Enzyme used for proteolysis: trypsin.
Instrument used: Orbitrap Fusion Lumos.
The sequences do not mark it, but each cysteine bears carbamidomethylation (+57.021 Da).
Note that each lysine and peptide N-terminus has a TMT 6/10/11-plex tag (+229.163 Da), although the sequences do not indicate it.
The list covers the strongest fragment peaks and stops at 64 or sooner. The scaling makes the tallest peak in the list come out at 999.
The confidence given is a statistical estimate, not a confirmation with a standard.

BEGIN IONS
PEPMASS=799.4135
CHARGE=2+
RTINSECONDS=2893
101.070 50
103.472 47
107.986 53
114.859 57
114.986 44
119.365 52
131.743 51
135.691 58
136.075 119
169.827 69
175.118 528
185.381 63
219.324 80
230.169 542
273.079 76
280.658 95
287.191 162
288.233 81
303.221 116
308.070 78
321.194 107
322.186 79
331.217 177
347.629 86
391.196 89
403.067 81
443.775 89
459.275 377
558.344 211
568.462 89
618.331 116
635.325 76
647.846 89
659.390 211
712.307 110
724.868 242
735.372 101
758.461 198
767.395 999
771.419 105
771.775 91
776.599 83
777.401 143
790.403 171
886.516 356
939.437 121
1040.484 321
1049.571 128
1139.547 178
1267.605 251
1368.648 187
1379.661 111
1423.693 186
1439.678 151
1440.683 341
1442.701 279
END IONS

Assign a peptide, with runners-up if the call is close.
TQVTVQYMQDR (prob. 0.99)

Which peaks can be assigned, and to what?
101.070 is imm Q, 136.075 is imm Y, 175.118 is y_1, 230.169 is tag ion, 303.221 is a_1, 331.217 is b_1, 391.196 is VQY internal, 459.275 is b_2, 558.344 is b_3, 659.390 is b_4, 712.307 is y_5, 758.461 is b_5, 790.403 is precursor-H2O++, 886.516 is b_6, 939.437 is y_7, 1040.484 is y_8, 1049.571 is b_7, 1139.547 is y_9, 1267.605 is y_10, 1423.693 is b_10

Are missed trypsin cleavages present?
No site was missed.